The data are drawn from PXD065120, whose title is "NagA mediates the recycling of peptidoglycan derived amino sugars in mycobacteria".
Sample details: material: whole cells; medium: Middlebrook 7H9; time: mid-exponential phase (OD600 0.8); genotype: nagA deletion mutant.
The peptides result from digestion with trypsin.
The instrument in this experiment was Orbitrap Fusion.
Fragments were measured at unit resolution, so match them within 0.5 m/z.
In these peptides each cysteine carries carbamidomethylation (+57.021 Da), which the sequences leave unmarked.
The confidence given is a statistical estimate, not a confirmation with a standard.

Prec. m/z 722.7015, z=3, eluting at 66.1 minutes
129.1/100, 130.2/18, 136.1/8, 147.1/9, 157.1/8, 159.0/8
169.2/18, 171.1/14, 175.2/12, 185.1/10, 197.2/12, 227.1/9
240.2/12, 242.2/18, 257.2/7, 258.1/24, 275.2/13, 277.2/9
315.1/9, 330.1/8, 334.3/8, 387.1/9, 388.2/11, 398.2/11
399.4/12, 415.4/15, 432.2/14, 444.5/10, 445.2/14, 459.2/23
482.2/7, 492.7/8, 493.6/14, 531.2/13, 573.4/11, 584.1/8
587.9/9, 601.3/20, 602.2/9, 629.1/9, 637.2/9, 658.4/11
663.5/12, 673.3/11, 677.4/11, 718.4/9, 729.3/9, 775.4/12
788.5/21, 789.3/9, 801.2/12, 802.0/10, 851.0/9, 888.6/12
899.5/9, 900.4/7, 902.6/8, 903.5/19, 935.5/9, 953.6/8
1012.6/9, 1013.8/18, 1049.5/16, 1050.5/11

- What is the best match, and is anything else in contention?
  {"LKPAFEGVGAM[Oxidation]GGFDDVALQK": 0.99}

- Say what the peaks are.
  y1+ (147.1), y2+ (275.2), y3+ (388.2), y4+ (459.2), y6+ (673.3), y7+ (788.5), y8+ (935.5), y10+ (1049.5), b2+ (242.2), b9+ (899.5), b12++ (587.9), y1-H2O+ (129.1), y2-H2O+ (257.2), y2-NH3+ (258.1), a6+ (658.4), y10+ iso1 (1050.5)

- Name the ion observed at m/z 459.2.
  m/z 459.2 is labelled y4+, which refers to the last 4 residues (ALQK), charge 1+.

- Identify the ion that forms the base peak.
  The ion y1-H2O+ gives the peak at m/z 129.1; it corresponds to the last residue (K), charge 1+ after loss of water.

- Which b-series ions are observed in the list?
  b2, b9 and b12.

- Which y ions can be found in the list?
  y1, y2, y3, y4, y6, y7, y8 and y10.